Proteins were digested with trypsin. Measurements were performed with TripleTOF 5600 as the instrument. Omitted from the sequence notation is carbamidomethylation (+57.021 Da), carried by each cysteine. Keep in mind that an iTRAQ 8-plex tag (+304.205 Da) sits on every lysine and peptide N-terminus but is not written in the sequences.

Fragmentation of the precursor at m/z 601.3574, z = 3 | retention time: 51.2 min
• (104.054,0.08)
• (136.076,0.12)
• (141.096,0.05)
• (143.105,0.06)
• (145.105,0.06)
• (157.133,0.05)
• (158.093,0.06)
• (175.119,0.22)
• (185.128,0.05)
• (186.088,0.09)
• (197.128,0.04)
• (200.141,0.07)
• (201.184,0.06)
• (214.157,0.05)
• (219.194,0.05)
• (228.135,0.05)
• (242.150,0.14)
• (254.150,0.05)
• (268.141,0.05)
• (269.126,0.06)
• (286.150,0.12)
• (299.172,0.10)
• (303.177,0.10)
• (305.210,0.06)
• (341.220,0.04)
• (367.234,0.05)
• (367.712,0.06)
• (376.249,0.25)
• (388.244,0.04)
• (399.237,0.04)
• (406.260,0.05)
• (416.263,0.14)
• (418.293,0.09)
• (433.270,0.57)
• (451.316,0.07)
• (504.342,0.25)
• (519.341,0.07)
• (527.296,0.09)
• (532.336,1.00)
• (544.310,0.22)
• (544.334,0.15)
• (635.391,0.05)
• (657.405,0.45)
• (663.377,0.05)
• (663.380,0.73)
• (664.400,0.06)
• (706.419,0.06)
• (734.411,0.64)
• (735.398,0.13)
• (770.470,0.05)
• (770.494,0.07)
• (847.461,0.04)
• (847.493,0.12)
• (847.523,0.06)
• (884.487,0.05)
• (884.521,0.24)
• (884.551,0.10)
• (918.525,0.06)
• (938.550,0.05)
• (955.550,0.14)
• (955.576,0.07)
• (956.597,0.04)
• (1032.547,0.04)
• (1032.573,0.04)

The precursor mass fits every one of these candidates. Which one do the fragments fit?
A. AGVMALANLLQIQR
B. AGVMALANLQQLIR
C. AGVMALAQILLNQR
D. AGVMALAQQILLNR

(A)

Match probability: 0.99
Labelled peaks: 175.119 (y1) | 303.177 (y2) | 416.263 (y3) | 544.310 (y4) | 657.405 (y5) | 770.494 (y6) | 884.521 (y7) | 955.576 (y8) | 376.249 (b1) | 433.270 (b2) | 532.336 (b3) | 663.380 (b4) | 734.411 (b5) | 847.493 (b6) | 918.525 (b7) | 1032.573 (b8) | 158.093 (y1-NH3) | 286.150 (y2-NH3) | 399.237 (y3-NH3) | 527.296 (y4-NH3) | 938.550 (y8-NH3) | 504.342 (a3) | 706.419 (a5) | 157.133 (internal-AL-CO) | 185.128 (internal-AL) | 186.088 (internal-AN) | 200.141 (internal-NL-CO) | 228.135 (internal-NL) | 242.150 (internal-LQ) | 299.172 (internal-LAN) | 341.220 (internal-NLL) | 104.054 (Imm-M) | 305.210 (cleaved tag)